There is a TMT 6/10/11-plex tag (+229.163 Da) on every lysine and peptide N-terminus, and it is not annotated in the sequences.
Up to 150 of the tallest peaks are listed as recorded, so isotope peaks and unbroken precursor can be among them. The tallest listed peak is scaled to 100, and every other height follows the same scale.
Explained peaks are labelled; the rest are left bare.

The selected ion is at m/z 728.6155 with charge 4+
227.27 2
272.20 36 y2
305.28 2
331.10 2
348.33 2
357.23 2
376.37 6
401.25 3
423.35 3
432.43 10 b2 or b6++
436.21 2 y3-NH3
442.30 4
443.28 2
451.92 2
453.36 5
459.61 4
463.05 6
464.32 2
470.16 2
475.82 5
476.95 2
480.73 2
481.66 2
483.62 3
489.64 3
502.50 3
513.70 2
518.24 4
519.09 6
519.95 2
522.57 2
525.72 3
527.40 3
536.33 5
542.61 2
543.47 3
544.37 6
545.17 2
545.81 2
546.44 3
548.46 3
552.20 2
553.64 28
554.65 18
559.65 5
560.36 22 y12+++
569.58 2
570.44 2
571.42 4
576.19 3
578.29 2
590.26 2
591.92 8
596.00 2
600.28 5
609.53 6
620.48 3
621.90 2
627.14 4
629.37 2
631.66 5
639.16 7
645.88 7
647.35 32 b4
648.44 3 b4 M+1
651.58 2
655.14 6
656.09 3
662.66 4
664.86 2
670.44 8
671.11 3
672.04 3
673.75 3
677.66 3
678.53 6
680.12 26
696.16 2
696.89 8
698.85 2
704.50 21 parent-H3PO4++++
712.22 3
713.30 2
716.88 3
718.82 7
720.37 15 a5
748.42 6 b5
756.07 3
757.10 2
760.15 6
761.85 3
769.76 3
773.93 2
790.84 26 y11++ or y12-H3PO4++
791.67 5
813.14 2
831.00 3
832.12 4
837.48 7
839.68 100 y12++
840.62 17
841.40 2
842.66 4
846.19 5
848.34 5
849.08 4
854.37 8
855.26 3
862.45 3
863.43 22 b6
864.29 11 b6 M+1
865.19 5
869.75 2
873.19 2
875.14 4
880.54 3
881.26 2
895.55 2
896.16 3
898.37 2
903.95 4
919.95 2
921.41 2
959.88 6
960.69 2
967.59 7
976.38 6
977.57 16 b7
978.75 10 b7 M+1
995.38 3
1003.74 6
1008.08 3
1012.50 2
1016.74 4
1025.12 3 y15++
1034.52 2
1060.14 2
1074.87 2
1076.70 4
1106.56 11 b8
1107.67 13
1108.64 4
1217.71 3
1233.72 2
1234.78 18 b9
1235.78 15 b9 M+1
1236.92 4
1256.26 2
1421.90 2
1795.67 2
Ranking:
1. TTSQTDNEQPQGETAQKRT(+79.97)PR: 90%
2. TTSQTDNEQPQGET(+79.97)AQKRTPR: 10%
Molecular formula: C110[13C]8H198N35[15N]2O46P; Precursor mass error: +3.1 ppm; Explained intensity: 41%; Bond coverage: 7 of 20; Organism: Drosophila melanogaster; Neutral mass: 2910.433 Da

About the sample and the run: The sample derives from Drosophila melanogaster. Conditions of this sample: material: mature oocytes and activated unfertilized eggs (mixed in TMT set); extract: global proteome (high-pH reversed-phase fractions combined); mixed conditions: control and calcineurin-perturbed germline, oocyte and activated egg. The sample was digested using trypsin. Which instrument? Orbitrap Fusion. Expect fragment mass errors of up to 0.5 m/z.